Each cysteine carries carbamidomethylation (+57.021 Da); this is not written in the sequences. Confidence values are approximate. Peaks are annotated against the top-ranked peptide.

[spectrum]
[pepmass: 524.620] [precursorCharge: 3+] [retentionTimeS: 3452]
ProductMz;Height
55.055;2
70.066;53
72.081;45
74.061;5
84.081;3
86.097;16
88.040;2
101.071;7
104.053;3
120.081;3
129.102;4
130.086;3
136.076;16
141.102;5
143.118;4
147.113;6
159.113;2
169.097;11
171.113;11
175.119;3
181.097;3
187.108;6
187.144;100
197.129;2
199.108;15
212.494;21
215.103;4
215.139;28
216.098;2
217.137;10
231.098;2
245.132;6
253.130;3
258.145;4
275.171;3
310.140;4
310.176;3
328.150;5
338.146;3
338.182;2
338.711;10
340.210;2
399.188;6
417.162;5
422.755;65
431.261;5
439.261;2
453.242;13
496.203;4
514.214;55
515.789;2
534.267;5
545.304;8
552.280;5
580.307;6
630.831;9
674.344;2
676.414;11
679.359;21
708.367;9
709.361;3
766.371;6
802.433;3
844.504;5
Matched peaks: y1 +R 175.119; y2 +Y 338.182; y5 +PKL 676.414; y5++ 338.711; y7 +PA 844.504; y7++ 422.755; y9++ +AD 515.789; y10++ +E 580.307; y11++ +T 630.831; y12++ +P 679.359; y12+++ 453.242; b2 +TL 215.139; b2-H2O 197.129; a1 74.061; a2 187.144; int(PA-CO) 141.102; int(PA) 169.097; int(PT-CO) 171.113; int(PT-H2O) 181.097; int(PT) 199.108; int(TE) 231.098; int(PTE-H2O) 310.140; int(PTE) 328.150; int(PTEA) 399.188; int(TEAD) 417.162; int(PTEAD) 514.214; immonium P 70.066; immonium K-NH3 84.081; immonium L/I 86.097; immonium D 88.040; immonium Y 136.076
Call: TLPTEADPAPKLYR, 99%
PTMs: none
Cleavages seen: 8 of 13
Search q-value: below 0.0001
Source protein: 60S ribosomal protein L20 (CNAG_04726, J9VTC1)
Position in protein: 13-26
Organism: Cryptococcus neoformans
Neutral mass: 1570.838 Da
Residues whose order the peaks leave open: T1-L2, A6-D7, P8-A9, P10-L12

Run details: The sample under study is from Cryptococcus neoformans VNI. Experimental condition: strain: clinical isolate 2807 (VNI); material: cytoplasmic protein extract of yeast cells; medium: minimal medium. Enzymatic digestion was performed using trypsin. Source instrument: Q Exactive HF.